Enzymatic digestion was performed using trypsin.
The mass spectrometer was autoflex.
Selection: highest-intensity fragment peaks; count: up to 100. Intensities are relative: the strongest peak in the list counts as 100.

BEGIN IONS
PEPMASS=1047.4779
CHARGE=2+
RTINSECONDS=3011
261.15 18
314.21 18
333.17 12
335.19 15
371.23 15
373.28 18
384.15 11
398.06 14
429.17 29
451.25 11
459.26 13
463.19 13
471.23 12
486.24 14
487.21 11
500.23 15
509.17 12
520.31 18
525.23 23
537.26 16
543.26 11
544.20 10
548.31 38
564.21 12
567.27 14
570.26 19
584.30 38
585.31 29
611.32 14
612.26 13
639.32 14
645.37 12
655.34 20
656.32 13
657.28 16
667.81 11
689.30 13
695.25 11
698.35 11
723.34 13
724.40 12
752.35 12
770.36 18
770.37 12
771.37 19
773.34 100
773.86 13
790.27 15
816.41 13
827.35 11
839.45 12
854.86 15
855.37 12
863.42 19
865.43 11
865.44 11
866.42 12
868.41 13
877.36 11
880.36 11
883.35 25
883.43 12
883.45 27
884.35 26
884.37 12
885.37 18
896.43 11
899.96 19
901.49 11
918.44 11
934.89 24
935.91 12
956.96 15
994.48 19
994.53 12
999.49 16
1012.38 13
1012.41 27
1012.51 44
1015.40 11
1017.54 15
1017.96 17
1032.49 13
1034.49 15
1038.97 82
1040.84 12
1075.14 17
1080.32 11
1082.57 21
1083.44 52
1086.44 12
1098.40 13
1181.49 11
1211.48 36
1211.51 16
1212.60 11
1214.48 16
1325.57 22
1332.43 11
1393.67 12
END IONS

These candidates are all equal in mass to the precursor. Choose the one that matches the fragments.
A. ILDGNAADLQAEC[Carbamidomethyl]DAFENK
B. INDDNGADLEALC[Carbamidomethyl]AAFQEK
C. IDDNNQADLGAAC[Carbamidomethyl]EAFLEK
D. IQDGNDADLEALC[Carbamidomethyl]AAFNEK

Choose A, ILDGNAADLQAEC[Carbamidomethyl]DAFENK. Tally of matched b and y ions: 12 for A, 0 for B, 1 for C and 1 for D.

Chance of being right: 0.99
Fragment assignments: y2 at 261.15, a3 at 314.21, y4 at 537.26, b6-NH3 at 567.27, b6 at 584.30, b7 at 655.34, y6 at 723.34, b8-H2O at 752.35, b8 at 770.37, b9-H2O at 865.44, b9-NH3 at 866.42, y7 at 883.35, b9 at 883.45, y7 isotope at 884.35, b10-NH3 at 994.48, y8 at 1012.41, parent-NH3 2+ at 1038.97, b11 at 1082.57, y9 at 1083.44, y10 at 1211.51